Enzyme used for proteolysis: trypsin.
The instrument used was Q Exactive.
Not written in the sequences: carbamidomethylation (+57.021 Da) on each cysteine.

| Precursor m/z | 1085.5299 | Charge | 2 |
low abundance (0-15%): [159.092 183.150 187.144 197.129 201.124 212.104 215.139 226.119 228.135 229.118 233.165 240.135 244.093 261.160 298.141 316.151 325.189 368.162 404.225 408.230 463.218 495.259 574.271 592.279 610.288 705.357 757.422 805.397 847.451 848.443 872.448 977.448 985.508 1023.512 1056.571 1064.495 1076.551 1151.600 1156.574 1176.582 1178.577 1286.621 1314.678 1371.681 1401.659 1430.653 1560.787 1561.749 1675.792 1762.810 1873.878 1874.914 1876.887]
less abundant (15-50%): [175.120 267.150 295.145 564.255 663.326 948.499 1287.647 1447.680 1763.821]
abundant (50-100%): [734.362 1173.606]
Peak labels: 175.12 is y1, 404.23 is y3, 564.26 is y4, 663.33 is y5, 734.36 is y6, 847.45 is y7, 948.50 is y8, 1076.55 is y9, 1173.61 is y10, 1287.65 is y11, 1447.68 is y12, 1675.79 is y14, 1762.81 is y15, 1156.57 is y10-NH3, 1430.65 is y12-NH3, 187.14 is TI-CO internal, 197.13 is TI-H2O internal, 201.12 is IS internal, 212.10 is NP internal, 215.14 is TI internal, 226.12 is PQ internal, 229.12 is DL internal, 233.17 is FI-CO internal, 261.16 is FI internal, 298.14 is ISD-H2O internal, 316.15 is ISD internal, 463.22 is FISD internal, 1763.82 is y15+i
Proposed sequence: M[Oxidation]FISDLCNPQTIAVCQTR
Confidence: probable
Lower-ranked matches: none close
Modifications: oxidation on M1
Precursor mass error: +20.1 ppm
Share of listed intensity explained: 65%
Precursor neutral mass: 2169.045 Da